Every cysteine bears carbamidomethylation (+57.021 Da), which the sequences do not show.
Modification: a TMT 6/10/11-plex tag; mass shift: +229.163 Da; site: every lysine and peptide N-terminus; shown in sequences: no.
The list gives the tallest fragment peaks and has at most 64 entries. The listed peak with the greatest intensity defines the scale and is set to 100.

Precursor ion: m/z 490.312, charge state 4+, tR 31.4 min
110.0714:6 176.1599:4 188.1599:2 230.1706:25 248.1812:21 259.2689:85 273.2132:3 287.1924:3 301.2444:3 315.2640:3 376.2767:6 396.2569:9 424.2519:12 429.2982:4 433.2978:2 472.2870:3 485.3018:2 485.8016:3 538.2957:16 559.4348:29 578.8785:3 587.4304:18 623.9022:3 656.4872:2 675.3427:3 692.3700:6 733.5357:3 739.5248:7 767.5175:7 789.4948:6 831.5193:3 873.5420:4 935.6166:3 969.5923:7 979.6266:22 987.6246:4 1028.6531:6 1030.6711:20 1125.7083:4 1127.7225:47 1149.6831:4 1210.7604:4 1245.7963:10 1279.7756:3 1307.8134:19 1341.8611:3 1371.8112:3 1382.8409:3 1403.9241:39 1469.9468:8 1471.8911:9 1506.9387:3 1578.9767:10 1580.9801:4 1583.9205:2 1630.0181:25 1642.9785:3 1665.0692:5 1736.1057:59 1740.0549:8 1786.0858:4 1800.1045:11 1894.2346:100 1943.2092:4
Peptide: KPM[Oxidation]PPAEKK (0.99)
Elemental formula: C78[13C]16H160N16[15N]4O21S
Theoretical neutral mass: 1957.2206 Da
Share of listed intensity explained: 27%
Protein: Uncharacterized methyltransferase YodH (yodH, O34954)
Peak annotations: 1127.72 [y6+]; 559.43 [a1+]; 230.17 [cleaved tag]; 979.63 [prec++]; 1030.67 [y5+]; 1307.81 [y8-CH4SO+]; 587.43 [b1+]; 767.52 [b3-CH4SO+]; 376.28 [y1+]; 1210.76 [y7-CH4SO+]; 831.52 [b3+]; 733.54 [y2+]; 1371.81 [y8+]; 656.49 [a2+]

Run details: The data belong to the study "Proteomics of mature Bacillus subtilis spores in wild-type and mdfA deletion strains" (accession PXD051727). The sample was obtained from Bacillus subtilis PY79. The proteins underwent trypsin digestion. Recorded on Orbitrap Fusion.